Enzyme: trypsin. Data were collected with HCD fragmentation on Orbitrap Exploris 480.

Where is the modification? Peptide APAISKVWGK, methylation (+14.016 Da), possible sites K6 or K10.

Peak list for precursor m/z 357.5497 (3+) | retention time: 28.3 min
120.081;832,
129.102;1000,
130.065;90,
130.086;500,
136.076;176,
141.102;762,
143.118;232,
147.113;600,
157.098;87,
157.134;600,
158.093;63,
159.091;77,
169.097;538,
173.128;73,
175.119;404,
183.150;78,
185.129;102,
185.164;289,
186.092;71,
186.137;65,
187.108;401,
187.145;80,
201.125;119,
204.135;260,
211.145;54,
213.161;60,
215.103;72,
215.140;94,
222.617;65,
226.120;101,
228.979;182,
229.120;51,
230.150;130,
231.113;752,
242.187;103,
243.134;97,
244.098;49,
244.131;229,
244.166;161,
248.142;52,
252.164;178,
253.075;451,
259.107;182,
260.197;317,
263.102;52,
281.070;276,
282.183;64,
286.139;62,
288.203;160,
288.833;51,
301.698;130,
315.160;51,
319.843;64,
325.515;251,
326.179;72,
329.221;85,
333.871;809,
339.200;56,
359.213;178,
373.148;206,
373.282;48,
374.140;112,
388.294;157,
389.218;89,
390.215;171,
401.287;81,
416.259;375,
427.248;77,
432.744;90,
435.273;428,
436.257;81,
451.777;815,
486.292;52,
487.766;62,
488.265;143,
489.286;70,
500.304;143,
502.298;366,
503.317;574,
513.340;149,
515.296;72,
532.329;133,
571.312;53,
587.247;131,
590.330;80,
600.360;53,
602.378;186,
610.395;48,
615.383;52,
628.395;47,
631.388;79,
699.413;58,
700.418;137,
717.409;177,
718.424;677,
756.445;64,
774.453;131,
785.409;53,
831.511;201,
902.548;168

Fits K6, not K10: y1+ at 147.113, y2+ at 204.135 and y3+ at 390.215. K6 is the site: APAISK(+14.02)VWGK.

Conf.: fairly high
Fragment assignments:
- y1+, 147.113
- y2+, 204.135
- y3+, 390.215
- y4+, 489.286
- y5+, 631.388
- y6+, 718.424
- y7+, 831.511
- y7++, 416.259
- y8+, 902.548
- y8++, 451.777
- y9++, 500.304
- y9+++, 333.871
- b2+, 169.097
- y1-H2O+, 129.102
- y1-NH3+, 130.086
- y2-NH3+, 187.108
- y6-H2O+, 700.418
- a2+, 141.102
- int(PAI), 282.183
- int(SK(+14.02)V), 329.221
- int(SK(+14.02)VW), 515.296
- int(PAISK(+14.02)V), 610.395
- Imm-W, 159.091